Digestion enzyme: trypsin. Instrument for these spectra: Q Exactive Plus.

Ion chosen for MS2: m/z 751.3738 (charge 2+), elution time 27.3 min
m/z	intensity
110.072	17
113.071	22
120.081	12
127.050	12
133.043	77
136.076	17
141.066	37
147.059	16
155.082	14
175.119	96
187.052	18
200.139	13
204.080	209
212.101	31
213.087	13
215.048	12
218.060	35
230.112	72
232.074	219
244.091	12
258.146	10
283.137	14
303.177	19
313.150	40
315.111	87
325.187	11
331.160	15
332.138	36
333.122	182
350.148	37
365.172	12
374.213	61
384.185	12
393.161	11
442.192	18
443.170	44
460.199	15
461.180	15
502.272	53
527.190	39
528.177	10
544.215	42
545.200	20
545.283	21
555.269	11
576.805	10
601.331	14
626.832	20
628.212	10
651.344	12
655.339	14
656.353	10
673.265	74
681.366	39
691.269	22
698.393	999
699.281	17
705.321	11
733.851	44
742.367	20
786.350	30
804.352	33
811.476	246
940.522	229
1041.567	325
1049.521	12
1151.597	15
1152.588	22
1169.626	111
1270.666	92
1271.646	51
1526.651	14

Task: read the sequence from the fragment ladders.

Neutral precursor mass: 1500.733 Da, from m/z 751.3738 at charge 2+.

y ladder as read from the C-terminus, with water plus a proton (19.018) as the base:
y1 175.119: +156.101 = R
y2 303.177: +128.058 = Q
y3 374.213: +71.036 = A
y4 502.272: +128.059 = Q
y6 698.393: +196.121 = possibly P + V (order not shown)
y7 811.476: +113.083 = L/I
y8 940.522: +129.046 = E
y9 1041.567: +101.045 = T
y10 1169.626: +128.059 = Q
y11 1270.666: +101.040 = T
MH+ minus the last y ion: 231.07 = possibly A + C(+57.02) (order not shown)

Reading the b ions from the N-terminus, with a proton (1.007) as the start:
b2 232.074: +231.067 = possibly A + C(+57.02) (order not shown)
b3 333.122: +101.048 = T
b4 461.180: +128.058 = Q
b6 691.269: +230.089 = possibly E + T, or M + V (order not shown)
b7 804.352: +113.083 = L/I

That gives [gap 231.067]TQTEL[gap 196.121]QAQR; these steps do not settle the rest. I and L are not distinguished.

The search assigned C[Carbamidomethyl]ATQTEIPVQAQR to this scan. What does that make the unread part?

C[Carbamidomethyl]A accounts for the 231.067 gap (calc. 231.068).
PV accounts for the 196.121 gap (calc. 196.121).
The peptide's calculated mass is 1500.735 Da.

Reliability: 99%
What each peak is: 698.393 = y6; 1041.567 = y9; 811.476 = y7; 940.522 = y8; 232.074 = b2; 204.080 = a2; 333.122 = b3; 1169.626 = y10; 175.119 = y1; 1270.666 = y11; 315.111 = b3-H2O; 133.043 = a1; 673.265 = b6-H2O; 230.112 = TQ internal; 374.213 = y3; 502.272 = y4; 443.170 = b4-H2O; 544.215 = b5-H2O; 313.150 = TQT-H2O internal; 681.366 = y6-NH3; 804.352 = b7; 212.101 = TQ-H2O internal; 786.350 = b7-H2O; 691.269 = b6; 1152.588 = y10-NH3; 545.200 = b5-NH3; 626.832 = y11-H2O^2; 742.367 = precursor-H2O^2; 303.177 = y2; 460.199 = TQTE internal; 461.180 = b4; 331.160 = TQT internal; 325.187 = PVQ internal; 576.805 = y10-NH3^2